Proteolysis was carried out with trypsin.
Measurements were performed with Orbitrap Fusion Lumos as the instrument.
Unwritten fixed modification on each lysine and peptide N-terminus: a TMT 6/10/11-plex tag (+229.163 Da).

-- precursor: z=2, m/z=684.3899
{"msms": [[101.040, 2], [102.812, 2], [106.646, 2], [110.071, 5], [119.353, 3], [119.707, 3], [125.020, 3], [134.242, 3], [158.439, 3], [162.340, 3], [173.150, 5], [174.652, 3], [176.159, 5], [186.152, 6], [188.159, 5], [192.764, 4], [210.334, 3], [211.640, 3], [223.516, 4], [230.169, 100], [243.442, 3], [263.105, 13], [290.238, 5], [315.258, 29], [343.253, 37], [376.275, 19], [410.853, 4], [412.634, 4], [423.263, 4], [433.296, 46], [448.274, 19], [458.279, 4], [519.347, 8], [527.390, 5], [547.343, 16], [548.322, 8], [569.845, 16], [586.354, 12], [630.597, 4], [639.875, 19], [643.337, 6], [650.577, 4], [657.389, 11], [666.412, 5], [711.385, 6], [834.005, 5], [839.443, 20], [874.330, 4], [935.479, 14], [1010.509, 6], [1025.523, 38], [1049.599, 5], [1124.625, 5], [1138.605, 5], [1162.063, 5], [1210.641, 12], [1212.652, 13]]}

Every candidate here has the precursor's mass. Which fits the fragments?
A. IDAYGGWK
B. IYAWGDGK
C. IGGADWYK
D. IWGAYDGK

Choose D, IWGAYDGK.

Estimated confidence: 99%
Annotation:
230.169 cleaved tag
315.258 a1
343.253 b1
376.275 y1
433.296 y2
548.322 y3
586.354 b3
657.389 b4
711.385 y4
839.443 y6
935.479 b6
1025.523 y7